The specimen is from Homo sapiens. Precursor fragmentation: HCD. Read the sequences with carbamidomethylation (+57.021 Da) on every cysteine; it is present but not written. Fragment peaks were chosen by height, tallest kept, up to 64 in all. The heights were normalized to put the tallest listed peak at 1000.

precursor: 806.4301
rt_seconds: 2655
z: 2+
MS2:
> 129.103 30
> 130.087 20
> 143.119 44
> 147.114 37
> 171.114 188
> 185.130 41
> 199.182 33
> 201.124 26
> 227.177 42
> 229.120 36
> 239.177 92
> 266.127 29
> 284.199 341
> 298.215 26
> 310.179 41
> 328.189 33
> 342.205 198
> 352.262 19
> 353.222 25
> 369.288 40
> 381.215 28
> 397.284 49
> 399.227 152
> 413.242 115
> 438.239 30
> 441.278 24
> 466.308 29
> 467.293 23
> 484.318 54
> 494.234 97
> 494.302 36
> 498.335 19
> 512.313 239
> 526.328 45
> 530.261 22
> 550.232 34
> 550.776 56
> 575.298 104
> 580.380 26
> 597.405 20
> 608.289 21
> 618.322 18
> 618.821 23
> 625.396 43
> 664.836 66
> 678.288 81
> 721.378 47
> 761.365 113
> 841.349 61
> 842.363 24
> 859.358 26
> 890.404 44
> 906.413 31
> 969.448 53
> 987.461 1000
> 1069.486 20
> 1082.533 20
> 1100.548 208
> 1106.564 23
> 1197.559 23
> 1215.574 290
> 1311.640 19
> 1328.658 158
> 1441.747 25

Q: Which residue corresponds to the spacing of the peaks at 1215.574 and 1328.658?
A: Peak-to-peak difference 113.084; matches leucine or isoleucine (L/I), residue mass 113.084.

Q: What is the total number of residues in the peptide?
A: It contains 14 residues.

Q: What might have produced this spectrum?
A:
#1 VAILDLPEGEHQYK (very high)

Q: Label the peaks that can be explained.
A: 129.10 is y1-H2O; 130.09 is y1-NH3; 143.12 is a2; 147.11 is y1; 171.11 is b2; 185.13 is int. AI; 199.18 is int. IL-CO; 201.12 is int. LD-CO; 227.18 is int. IL; 229.12 is int. LD; 266.13 is int. HQ; 284.20 is b3; 298.22 is int. AIL; 310.18 is y2; 342.21 is int. ILD; 369.29 is a4; 397.28 is b4; 413.24 is int. AILD; 438.24 is y3; 484.32 is a5; 494.23 is y8^2; 494.30 is b5-H2O; 512.31 is b5; 550.23 is int. PEGEH; 550.78 is y9^2; 575.30 is y4; 597.41 is a6; 608.29 is y10^2; 625.40 is b6; 664.84 is y11^2; 678.29 is int. PEGEHQ; 721.38 is y12^2; 761.37 is y6; 890.40 is y7; 969.45 is y8-H2O; 987.46 is y8; 1082.53 is y9-H2O; 1100.55 is y9; 1197.56 is y10-H2O; 1215.57 is y10; 1311.64 is y11-NH3; 1328.66 is y11; 1441.75 is y12

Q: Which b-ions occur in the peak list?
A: b2, b3, b4, b5 and b6.

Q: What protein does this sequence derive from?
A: 5'-AMP-activated protein kinase subunit beta-1 (PRKAB1, Q9Y478), residues 113 to 126 (other genes whose proteins hold it: 1).

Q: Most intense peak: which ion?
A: Ion: y8. m/z: 987.461. Corresponds to the last 8 residues (PEGEHQYK), charge 1+.